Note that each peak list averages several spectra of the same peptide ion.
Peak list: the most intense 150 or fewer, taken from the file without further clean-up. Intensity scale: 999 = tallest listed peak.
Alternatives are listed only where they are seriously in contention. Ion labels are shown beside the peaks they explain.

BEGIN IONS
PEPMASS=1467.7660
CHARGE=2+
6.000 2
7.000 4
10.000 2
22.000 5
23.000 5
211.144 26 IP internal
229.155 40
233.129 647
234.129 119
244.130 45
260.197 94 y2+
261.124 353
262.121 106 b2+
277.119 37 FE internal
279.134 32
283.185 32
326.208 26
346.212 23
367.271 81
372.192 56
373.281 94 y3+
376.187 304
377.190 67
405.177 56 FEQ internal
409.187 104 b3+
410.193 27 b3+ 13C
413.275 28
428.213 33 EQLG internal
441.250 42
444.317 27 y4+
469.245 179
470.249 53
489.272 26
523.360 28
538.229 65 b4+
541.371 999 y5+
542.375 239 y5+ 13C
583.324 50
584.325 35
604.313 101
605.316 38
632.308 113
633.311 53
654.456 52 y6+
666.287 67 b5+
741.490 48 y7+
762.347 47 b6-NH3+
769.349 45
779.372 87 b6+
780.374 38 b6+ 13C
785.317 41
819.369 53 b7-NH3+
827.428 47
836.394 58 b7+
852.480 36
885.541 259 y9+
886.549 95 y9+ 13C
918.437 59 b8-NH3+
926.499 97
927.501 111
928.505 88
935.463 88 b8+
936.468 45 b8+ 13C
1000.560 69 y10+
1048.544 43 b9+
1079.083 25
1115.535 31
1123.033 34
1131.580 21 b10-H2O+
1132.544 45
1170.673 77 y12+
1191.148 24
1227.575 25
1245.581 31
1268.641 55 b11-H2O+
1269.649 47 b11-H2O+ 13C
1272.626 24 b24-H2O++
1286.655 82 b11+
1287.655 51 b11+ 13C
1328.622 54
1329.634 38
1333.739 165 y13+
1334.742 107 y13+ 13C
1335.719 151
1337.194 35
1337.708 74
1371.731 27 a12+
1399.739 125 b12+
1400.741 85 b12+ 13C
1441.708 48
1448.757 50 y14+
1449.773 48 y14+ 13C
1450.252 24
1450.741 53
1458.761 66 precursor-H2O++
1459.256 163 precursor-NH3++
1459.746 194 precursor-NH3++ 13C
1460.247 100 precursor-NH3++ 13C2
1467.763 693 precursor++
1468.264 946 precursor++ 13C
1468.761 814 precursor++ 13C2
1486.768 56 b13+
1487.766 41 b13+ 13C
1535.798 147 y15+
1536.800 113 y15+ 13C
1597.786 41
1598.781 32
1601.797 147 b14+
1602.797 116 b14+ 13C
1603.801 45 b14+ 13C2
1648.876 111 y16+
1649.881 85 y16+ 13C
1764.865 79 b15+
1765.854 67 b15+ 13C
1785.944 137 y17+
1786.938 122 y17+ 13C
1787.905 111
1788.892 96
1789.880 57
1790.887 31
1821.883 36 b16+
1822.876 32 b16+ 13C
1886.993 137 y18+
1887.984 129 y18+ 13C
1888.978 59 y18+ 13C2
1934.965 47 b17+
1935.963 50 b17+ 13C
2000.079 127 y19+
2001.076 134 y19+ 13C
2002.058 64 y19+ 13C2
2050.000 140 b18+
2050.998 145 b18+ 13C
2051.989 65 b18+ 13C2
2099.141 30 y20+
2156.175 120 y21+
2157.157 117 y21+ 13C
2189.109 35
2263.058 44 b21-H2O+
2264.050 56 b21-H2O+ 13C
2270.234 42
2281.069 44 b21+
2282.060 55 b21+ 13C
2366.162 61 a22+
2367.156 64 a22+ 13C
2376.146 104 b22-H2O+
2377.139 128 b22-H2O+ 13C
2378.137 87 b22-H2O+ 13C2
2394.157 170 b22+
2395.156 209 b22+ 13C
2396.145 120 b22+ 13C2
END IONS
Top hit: NFFEQLGVLTHLSDYGLDGSSIPALLK
P(correct): 0.99
Alternatives: none close
Monoisotopic mass: 2933.5175 Da
Intensity explained: 72%
Bonds covered: 23 of 26

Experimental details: Sample source (organism): Escherichia coli. The spectra were recorded with HCD fragmentation.